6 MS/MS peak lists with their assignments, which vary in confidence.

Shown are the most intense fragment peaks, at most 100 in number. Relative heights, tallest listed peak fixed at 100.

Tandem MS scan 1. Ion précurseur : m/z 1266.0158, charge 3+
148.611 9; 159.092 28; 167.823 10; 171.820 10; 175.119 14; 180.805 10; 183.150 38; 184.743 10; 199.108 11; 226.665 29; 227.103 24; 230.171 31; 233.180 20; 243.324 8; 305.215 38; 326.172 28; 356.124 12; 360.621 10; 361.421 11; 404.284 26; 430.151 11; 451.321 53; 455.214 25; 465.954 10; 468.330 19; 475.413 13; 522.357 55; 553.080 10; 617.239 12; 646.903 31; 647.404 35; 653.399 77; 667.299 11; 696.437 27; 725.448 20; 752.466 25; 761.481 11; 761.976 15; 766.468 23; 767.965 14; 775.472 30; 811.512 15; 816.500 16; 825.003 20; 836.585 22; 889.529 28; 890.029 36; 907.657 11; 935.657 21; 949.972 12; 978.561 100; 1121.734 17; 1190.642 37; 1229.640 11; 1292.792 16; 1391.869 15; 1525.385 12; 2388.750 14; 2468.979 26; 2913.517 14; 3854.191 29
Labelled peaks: 451.321 [y1 +K(+304.21)]; 522.357 [y2 +A]; 653.399 [y3 +M]; 752.466 [y4 +V]; 978.561 [y6 +PE]; 1190.642 [y8 +PD]; 404.284 [b1 +(+304.21)-V]; 836.585 [b2 +K(+304.21)]; 935.657 [b3 +V]; 468.330 [b3++]; 1121.734 [b4 +W]; 1292.792 [b6 +GN]; 646.903 [b6++]; 1391.869 [b7 +V]; 696.437 [b7++]; 775.472 [b9++ +GT]; 825.003 [b10++ +V]; 889.529 [b11++ +E]; 2913.517 [b21]; 766.468 [b9-H2O++]; 816.500 [b10-NH3++]; 907.657 [a3]; 199.108 [PE-CO internal]; 227.103 [PE internal]; 326.172 [DPI internal]; 455.214 [DPIE internal]; 667.299 [PIEDPD internal]; 159.092 [imm. W]; 305.215 [whole tag]; 647.404 [b6++ isotope]; 890.029 [b11++ isotope]
Suggested sequence: (+304.21)-VK(+304.21)VWGNVGTVEWADPIEDPDPEVMAK(+304.21) with an M+2 precursor, 99%
Theoretical neutral mass: 3793.0218 Da
Bond coverage: 16 of 25
Source protein: Heterogeneous nuclear ribonucleoprotein Q (SYNCRIP, O60506)
Observed mass: 3795.026 Da (M+2 peak)

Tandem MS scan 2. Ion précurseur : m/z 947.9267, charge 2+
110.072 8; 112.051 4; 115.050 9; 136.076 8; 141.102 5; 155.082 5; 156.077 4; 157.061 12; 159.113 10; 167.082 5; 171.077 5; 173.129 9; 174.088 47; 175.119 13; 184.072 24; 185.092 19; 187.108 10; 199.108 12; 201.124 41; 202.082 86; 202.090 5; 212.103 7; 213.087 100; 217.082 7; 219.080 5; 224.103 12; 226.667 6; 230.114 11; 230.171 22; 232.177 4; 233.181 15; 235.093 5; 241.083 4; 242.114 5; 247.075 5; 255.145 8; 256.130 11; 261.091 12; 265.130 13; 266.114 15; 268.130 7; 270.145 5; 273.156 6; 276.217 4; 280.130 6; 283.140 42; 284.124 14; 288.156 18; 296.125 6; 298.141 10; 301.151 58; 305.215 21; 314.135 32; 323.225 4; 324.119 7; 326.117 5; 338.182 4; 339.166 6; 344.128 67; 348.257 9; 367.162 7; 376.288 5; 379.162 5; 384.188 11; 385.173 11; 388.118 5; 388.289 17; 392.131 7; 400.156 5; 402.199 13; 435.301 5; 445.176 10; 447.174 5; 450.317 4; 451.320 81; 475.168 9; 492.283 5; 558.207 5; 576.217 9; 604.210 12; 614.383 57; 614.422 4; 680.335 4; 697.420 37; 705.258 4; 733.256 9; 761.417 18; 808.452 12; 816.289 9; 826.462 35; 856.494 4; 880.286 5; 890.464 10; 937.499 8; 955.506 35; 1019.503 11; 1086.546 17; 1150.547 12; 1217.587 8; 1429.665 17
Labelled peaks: 451.320 [y1 +K(+304.21)]; 614.383 [y2 +Y]; 761.417 [y3 +M(+15.99)]; 890.464 [y4 +E]; 1019.503 [y5 +E]; 1150.547 [y6 +M]; 202.082 [b2 +NS]; 301.151 [b3 +V]; 402.199 [b4 +T]; 697.420 [y3-CH4SO]; 826.462 [y4-CH4SO]; 955.506 [y5-CH4SO]; 1086.546 [y6-CH4SO]; 1217.587 [y7-CH4SO]; 1429.665 [y9-CH4SO]; 184.072 [b2-H2O]; 283.140 [b3-H2O]; 284.124 [b3-NH3]; 384.188 [b4-H2O]; 385.173 [b4-NH3]; 174.088 [a2]; 273.156 [a3]; 270.145 [SVT-H2O internal]; 288.156 [SVT internal]; 296.125 [TPD-H2O internal]; 314.135 [TPD internal]; 344.128 [PDM internal]; 392.131 [MME internal]; 445.176 [TPDM internal]; 475.168 [PDMM internal]; 604.210 [PDMME internal]; 733.256 [PDMMEE internal]; 136.076 [imm. Y]; 305.215 [whole tag]
Suggested sequence: NSVTPDMMEEM(+15.99)YK(+304.21), 99%
Theoretical neutral mass: 1893.8483 Da
Error: -5.0 ppm
Bond coverage: 9 of 12
Source protein: Large ribosomal subunit protein uL18 (RPL5, P46777)
Observed mass: 1893.839 Da

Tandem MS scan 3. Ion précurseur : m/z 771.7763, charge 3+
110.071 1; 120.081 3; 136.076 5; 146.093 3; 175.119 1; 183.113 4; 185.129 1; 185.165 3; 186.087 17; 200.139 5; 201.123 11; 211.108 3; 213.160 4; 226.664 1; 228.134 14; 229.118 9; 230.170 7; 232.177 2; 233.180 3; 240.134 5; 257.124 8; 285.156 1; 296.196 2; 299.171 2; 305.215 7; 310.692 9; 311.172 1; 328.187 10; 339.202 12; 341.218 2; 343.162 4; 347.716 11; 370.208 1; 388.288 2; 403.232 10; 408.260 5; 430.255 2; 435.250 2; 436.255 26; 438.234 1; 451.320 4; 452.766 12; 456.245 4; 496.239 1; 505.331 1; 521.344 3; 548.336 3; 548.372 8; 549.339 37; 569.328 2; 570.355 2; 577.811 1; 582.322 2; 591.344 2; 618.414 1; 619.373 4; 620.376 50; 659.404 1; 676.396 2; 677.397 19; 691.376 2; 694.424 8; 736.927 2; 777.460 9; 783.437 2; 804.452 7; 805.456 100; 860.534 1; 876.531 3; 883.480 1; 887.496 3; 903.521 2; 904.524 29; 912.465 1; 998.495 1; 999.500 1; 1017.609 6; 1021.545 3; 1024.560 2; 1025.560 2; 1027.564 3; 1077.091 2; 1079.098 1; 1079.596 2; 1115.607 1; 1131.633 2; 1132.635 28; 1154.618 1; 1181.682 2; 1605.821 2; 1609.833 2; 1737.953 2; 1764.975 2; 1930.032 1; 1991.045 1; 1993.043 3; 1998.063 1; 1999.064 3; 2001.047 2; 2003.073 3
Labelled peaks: 451.320 [y1 +K(+304.21)]; 548.372 [y2 +P]; 1181.682 [y8]; 591.344 [y8++]; 1764.975 [y14]; 436.255 [b1 +(+304.21)-M]; 549.339 [b2 +I]; 620.376 [b3 +A]; 677.397 [b4 +G]; 805.456 [b5 +Q]; 904.524 [b6 +V]; 1017.609 [b7 +L]; 1132.635 [b8 +D]; 887.496 [b6-NH3]; 1115.607 [b8-NH3]; 408.260 [a1]; 521.344 [a2]; 777.460 [a5]; 876.531 [a6]; 185.129 [IA internal]; 185.165 [VL-CO internal]; 186.087 [GQ internal]; 200.139 [QV-CO internal]; 201.123 [LD-CO internal]; 213.160 [VL internal]; 228.134 [QV internal]; 229.118 [LD internal]; 257.124 [AGQ internal]; 285.156 [GQV internal]; 299.171 [NLA internal]; 328.187 [VLD internal]; 341.218 [QVL internal]; 343.162 [DIN internal]; 370.208 [IAGQ internal]; 456.245 [QVLD internal]; 305.215 [whole tag]
Suggested sequence: (+304.21)-MIAGQVLDINLAAEPK(+304.21), carrying a sodium ion in place of a proton (+21.982 Da) at an undetermined site, 90%
Source protein: Heterogeneous nuclear ribonucleoproteins C1/C2 (HNRNPC, P07910)
Observed mass: 2312.307 Da

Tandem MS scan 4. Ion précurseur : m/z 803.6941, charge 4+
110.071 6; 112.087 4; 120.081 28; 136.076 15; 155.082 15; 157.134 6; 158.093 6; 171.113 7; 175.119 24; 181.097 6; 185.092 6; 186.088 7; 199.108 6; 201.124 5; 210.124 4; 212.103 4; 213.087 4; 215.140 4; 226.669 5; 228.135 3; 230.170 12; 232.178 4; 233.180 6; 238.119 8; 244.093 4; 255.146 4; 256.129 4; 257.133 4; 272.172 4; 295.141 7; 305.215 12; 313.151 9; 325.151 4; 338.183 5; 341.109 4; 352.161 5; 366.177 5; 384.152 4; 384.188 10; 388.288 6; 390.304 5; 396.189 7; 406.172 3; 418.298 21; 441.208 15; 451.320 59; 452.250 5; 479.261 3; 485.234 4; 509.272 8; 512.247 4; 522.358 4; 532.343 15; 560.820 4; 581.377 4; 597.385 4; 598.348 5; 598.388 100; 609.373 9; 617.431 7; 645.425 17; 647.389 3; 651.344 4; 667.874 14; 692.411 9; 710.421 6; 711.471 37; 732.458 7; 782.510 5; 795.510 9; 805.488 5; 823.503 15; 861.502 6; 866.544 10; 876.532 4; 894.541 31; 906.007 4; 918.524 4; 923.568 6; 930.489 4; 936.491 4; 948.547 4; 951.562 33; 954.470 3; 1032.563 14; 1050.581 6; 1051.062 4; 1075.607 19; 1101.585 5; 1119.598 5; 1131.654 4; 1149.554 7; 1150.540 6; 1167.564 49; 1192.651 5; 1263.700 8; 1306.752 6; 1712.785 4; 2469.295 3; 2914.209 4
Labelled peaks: 451.320 [y1 +K(+304.21)]; 598.388 [y2 +F]; 711.471 [y3 +I]; 782.510 [y4 +A]; 418.298 [b1 +(+304.21)-I]; 532.343 [b2 +N]; 645.425 [b3 +I]; 732.458 [b4 +S]; 861.502 [b5 +E]; 918.524 [b6 +G]; 1032.563 [b7 +N]; 390.304 [a1]; 617.431 [a3]; 238.119 [TGP-H2O internal]; 256.129 [TGP internal]; 609.373 [PERII internal]; 710.421 [PERIIT internal]; 112.087 [imm. R-NH3]; 120.081 [imm. F]; 305.215 [whole tag]
Suggested sequence: (+304.21)-INISEGNCPERIITLTGPTN(+0.98)AIFK(+304.21) with an M+1 precursor, 55%; else (+304.21)-INISEGNCPERIITLTGPTNAIFK(+304.21) with an M+2 precursor, 30%
The 1 Da shift has two readings: isotope or deamidation.
Source protein: Poly(rC)-binding protein 1 (PCBP1, Q15365)
Observed mass: 3210.747 Da (M+1 peak)

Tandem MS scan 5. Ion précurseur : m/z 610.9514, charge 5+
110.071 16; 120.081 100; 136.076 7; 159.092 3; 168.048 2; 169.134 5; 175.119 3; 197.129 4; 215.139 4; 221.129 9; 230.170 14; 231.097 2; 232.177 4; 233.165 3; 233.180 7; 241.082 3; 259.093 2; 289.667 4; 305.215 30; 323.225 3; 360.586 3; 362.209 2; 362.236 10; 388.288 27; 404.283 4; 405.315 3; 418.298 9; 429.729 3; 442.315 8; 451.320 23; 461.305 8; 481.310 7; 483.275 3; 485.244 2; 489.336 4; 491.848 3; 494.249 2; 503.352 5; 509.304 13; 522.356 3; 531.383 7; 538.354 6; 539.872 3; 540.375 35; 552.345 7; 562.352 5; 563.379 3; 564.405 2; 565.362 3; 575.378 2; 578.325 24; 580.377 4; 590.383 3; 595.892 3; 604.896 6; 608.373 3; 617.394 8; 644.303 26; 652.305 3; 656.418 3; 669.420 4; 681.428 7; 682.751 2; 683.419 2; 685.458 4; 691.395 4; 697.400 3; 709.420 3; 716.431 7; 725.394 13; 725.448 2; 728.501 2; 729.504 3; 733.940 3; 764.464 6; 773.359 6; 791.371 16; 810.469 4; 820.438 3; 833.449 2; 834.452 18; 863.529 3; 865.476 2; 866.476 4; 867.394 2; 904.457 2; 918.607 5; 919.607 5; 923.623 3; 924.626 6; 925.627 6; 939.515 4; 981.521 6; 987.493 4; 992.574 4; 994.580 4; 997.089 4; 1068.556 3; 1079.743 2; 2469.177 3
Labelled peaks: 451.320 [y1 +K(+304.21)]; 442.315 [y2++ +K(+304.21)]; 491.848 [y3++ +V]; 1079.743 [y4 +P]; 540.375 [y4++]; 360.586 [y4+++]; 604.896 [y5++ +E]; 669.420 [y6++ +E]; 733.940 [y7++ +E]; 682.751 [y9+++ +FK(+304.21)]; 716.431 [y10+++ +T]; 362.236 [b1 +(+304.21)-G]; 509.304 [b2 +F]; 644.303 [b3 +C(+31.99)]; 791.371 [b4 +F]; 904.457 [b5 +I]; 595.892 [y5-H2O++]; 773.359 [b4-H2O]; 987.493 [b6-H2O]; 481.310 [a2]; 169.134 [PV-CO internal]; 197.129 [PV internal]; 215.139 [IT internal]; 231.097 [EE-CO internal]; 241.082 [EE-H2O internal]; 259.093 [EE internal]; 362.209 [FIT internal]; 562.352 [K(+304.21)E internal]; 580.377 [FK(+304.21) internal]; 681.428 [TFK(+304.21) internal]; 691.395 [K(+304.21)EE internal]; 709.420 [FK(+304.21)E internal]; 810.469 [TFK(+304.21)E internal]; 820.438 [K(+304.21)EEE internal]; 120.081 [imm. F]; 305.215 [whole tag]
Suggested sequence: (+304.21)-GFC(+31.99)FITFK(+304.21)EEEPVK(+304.21)K(+304.21), 90%
Theoretical neutral mass: 3049.7305 Da
Error: -3.2 ppm
Bond coverage: 13 of 14
Source protein: Heterogeneous nuclear ribonucleoprotein D0 (HNRNPD, Q14103)
Observed mass: 3049.721 Da

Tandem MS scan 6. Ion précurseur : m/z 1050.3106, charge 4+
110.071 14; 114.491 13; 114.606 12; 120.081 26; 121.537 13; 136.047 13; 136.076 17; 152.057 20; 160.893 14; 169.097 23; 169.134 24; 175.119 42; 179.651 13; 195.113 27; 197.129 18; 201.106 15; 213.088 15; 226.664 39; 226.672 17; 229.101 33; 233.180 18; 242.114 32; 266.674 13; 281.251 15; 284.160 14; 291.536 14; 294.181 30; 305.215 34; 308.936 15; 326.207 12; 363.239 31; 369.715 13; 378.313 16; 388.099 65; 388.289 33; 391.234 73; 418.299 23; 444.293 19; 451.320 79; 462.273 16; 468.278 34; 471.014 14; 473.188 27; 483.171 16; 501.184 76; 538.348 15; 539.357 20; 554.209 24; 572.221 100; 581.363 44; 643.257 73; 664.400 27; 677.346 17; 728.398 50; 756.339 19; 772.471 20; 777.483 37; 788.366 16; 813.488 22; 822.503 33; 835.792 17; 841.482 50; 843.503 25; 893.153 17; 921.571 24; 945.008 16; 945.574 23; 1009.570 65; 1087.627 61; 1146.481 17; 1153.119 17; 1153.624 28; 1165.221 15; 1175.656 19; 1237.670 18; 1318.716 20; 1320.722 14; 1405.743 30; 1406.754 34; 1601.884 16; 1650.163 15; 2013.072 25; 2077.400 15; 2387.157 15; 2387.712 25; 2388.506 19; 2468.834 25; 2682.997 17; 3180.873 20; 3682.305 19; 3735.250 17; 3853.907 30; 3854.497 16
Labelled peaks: 175.119 [y1 +R]; 444.293 [y4 +GVI]; 772.471 [y7 +TQV]; 843.503 [y8 +A]; 1087.627 [y10 +PF]; 1318.716 [y13 +GSS]; 1405.743 [y14 +S]; 1601.884 [y16 +PV]; 468.278 [b1 +(+304.21)-Y]; 581.363 [b2 +L]; 728.398 [b3 +M(+15.99)]; 841.482 [b4 +L]; 1009.570 [b6 +PA]; 1237.670 [b8 +PM]; 664.400 [b3-CH4SO]; 777.483 [b4-CH4SO]; 945.574 [b6-CH4SO]; 813.488 [a4]; 242.114 [PGS internal]; 284.160 [SPV internal]; 294.181 [PPV internal]; 391.234 [PPPV internal]; 462.273 [PPVPA internal]; 120.081 [imm. F]; 136.076 [imm. Y]; 305.215 [whole tag]; 1406.754 [y14 isotope]
Suggested sequence: (+304.21)-YLM(+15.99)LPAPMLGSAETPPPVPAPGSPVSGSSPFATQVGVIR with an M+2 precursor, 90%
Theoretical neutral mass: 4195.2022 Da
Bond coverage: 14 of 38
Source protein: Transcription intermediary factor 1-alpha (TRIM24, O15164)
Observed mass: 4197.213 Da (M+2 peak)

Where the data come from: The sample under study is from Homo sapiens. Experimental condition: strain: LNCaP; material: nuclear lysate. Digestion protease: trypsin. Instrument used: Orbitrap Exploris 480. Fragmentation used: HCD.